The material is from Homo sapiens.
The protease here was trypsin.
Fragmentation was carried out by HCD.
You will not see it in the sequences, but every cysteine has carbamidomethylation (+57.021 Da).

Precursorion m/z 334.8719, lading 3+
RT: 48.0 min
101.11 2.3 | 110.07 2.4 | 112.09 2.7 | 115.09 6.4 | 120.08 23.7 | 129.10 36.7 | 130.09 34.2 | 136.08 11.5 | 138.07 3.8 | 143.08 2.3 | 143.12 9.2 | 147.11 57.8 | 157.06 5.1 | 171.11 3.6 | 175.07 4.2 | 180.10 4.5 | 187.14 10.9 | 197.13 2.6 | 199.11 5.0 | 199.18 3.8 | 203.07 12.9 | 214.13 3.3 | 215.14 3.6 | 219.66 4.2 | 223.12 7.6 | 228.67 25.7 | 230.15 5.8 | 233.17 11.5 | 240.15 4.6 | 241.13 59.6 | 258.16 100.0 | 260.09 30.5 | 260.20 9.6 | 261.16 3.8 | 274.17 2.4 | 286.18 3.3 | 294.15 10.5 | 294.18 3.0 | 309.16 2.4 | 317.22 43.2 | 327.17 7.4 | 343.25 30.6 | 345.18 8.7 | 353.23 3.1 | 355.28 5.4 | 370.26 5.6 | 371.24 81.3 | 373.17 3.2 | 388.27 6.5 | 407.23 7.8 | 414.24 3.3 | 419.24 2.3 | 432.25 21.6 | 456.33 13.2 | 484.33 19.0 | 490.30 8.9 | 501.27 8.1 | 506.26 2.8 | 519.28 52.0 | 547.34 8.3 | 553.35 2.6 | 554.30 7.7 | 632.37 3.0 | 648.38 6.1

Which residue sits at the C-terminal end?
Lysine (K)

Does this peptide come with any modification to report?
None to report.

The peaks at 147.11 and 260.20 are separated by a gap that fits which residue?
Measured gap 113.09 versus residue mass 113.08: a match to leucine or isoleucine (L/I).

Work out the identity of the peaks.
147.11,y1
260.20,y2
317.22,y3
432.25,y4
519.28,y5
632.37,y6
258.16,b2
371.24,b3
484.33,b4
286.18,b5^2
129.10,y1-H2O
130.09,y1-NH3
414.24,y4-H2O
501.27,y5-H2O
240.15,b2-H2O
241.13,b2-NH3
353.23,b3-H2O
553.35,b5-H2O
343.25,a3
456.33,a4
143.12,internal GL-CO
171.11,internal GL
175.07,internal SD-CO
203.07,internal SD
260.09,internal SDG
373.17,internal ISDG
101.11,imm(K)
112.09,imm(R-NH3)

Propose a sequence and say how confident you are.
TRIISDGLK (firm)

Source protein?
DNA-directed RNA polymerase II subunit RPB2 (POLR2B, P30876), residues 437 to 445.

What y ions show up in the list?
y1, y2, y3, y4, y5 and y6.